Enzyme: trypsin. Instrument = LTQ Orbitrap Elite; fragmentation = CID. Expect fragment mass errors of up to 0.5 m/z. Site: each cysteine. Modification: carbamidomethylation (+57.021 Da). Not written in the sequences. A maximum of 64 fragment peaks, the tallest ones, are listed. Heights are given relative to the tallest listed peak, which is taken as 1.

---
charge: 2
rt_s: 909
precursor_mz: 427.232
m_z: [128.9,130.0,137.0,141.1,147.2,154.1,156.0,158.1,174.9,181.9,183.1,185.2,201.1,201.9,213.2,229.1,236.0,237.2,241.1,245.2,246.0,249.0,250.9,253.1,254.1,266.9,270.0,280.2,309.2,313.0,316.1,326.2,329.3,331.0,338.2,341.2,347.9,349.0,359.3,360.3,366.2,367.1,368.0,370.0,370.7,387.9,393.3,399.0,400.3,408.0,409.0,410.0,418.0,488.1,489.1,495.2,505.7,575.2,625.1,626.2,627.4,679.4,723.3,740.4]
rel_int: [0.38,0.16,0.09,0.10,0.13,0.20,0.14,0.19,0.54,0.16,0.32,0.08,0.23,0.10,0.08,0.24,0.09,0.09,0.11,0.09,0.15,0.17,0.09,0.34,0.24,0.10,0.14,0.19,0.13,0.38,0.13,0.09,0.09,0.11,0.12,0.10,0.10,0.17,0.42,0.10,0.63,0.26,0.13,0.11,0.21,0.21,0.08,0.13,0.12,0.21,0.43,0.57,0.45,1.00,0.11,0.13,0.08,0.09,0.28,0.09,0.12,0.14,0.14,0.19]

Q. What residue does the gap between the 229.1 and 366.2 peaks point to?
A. Here the gap is 137.1, a match for histidine (H) with its residue mass of 137.1.

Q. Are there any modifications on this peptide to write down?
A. No, none.

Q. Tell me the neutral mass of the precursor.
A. 852.449 Da; that is (m/z − 1.00728) times 2.

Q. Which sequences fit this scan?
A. LDHEIAR 99%

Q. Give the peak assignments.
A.
y1 +R: 174.9
y2 +A: 246.0
y3 +I: 359.3
y4 +E: 488.1
y6 +DH: 740.4
y6++: 370.7
b2 +LD: 229.1
b3 +H: 366.2
b4 +E: 495.2
b6 +IA: 679.4
y1-NH3: 158.1
y3-H2O: 341.2
y6-NH3: 723.3
a2: 201.1
a3: 338.2
prec-H2O++: 418.0
y3 M+1: 360.3
y4 M+1: 489.1

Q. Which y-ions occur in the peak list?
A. y1, y2, y3, y4 and y6.

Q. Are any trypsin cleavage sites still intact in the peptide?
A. None were missed.

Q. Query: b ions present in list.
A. b2, b3, b4 and b6.